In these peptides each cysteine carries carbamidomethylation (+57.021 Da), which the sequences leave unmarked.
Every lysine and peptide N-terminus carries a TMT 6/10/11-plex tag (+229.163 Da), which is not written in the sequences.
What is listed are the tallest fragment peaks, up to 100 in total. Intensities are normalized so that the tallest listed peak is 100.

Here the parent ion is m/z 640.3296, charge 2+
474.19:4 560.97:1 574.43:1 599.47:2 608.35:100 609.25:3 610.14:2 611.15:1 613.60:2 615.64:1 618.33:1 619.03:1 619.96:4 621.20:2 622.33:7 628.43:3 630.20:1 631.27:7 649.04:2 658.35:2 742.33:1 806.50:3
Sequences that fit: none found

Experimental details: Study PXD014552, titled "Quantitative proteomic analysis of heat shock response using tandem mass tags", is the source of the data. Origin (species): Saccharomyces cerevisiae. Sample conditions: run type: fraction series; method: TMT 2-plex, multinotch SPS-MS3, Orbitrap Fusion. MS2 resolution: low (0.5 m/z tolerance).